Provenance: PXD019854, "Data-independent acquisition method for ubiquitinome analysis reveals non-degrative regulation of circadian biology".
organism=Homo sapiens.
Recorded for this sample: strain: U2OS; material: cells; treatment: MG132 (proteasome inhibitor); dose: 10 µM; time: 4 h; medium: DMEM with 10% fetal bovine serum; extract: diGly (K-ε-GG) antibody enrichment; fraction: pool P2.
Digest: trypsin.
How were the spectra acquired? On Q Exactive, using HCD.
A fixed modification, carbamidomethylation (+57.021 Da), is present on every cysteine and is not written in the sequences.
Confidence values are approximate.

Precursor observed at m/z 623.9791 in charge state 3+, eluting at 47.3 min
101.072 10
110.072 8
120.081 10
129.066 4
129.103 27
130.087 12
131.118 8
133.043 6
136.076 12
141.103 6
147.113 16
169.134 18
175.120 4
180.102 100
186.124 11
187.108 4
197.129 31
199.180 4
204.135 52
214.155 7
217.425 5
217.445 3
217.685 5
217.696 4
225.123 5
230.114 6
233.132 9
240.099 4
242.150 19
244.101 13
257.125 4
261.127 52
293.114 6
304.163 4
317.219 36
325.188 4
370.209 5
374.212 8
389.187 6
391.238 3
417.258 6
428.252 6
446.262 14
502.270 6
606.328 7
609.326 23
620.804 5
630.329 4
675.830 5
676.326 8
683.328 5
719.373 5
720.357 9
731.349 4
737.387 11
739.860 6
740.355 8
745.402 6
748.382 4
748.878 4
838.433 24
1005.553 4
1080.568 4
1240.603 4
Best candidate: LM[+15.9949]LQQCK[+114.0429]TQYELGK - 99%
Calculated monoisotopic mass: 1868.9125 Da
Mass error: +1.6 ppm
Share of listed intensity explained: 65%
Bond coverage: 12 of 13
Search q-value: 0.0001
Precursor neutral mass: 1868.915 Da
Order taken from the database: L1-M2
Peak assignments: {"imm Q": 101.072, "y1-H2O": 129.103, "y1-NH3": 130.087, "imm C(cam)": 133.043, "imm Y": 136.076, "y1": 147.113, "y2-H2O": 186.124, "y2-NH3": 187.108, "b2-CH4SO": 197.129, "y2": 204.135, "int. LQ-CO": 214.155, "int. TQ": 230.114, "a2": 233.132, "int. LQ": 242.150, "int. QQ": 257.125, "b2": 261.127, "int. YE": 293.114, "y3": 317.219, "int. LQQ": 370.209, "b3": 374.212, "int. M[+15.9949]LQ": 389.187, "y4-H2O": 428.252, "y4": 446.262, "b4": 502.270, "y5": 609.326, "y9++": 620.804, "b5": 630.329, "y10-H2O++": 675.830, "y10-NH3++": 676.326, "y6-H2O": 719.373, "y6-NH3": 720.357, "y6": 737.387, "y11-H2O++": 739.860, "y11-NH3++": 740.355, "y7": 838.433, "y8": 1080.568, "y9": 1240.603}